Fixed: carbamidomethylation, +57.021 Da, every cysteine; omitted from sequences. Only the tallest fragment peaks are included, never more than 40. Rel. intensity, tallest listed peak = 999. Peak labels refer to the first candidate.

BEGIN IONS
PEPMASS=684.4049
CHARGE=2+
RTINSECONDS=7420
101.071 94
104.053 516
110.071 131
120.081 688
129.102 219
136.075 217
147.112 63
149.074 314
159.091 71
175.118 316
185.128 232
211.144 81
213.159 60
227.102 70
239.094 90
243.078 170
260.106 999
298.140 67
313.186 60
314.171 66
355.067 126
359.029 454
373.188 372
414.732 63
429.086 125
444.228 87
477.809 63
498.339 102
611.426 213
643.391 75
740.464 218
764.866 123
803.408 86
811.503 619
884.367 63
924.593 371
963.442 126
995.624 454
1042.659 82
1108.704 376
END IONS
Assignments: imm Q at 101.071, imm M at 104.053, y1 at 175.118, internal LA at 185.128, internal IP at 211.144, b2-NH3 at 243.078, b2 at 260.106, internal QLA at 313.186, internal LAE at 314.171, b3 at 373.188, b4 at 444.228, y4 at 498.339, y5 at 611.426, y6 at 740.464, y7 at 811.503, y8 at 924.593, y9 at 995.624, y10 at 1108.704
ID: MQLALAEIPLLR
ID confidence: 0.99
PTMs: none | Chemical formula: C62H110N16O16S | Precursor error: -3.9 ppm | Explained intensity: 61% | Cleavages seen: 8 of 11 | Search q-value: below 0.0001 | Precursor neutral mass: 1366.795 Da | Residues the ladder does not order: M1-Q2, P9-L11

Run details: The sample derives from Mus musculus. The digest was prepared with trypsin. Run on Orbitrap Fusion Lumos, fragmented with HCD.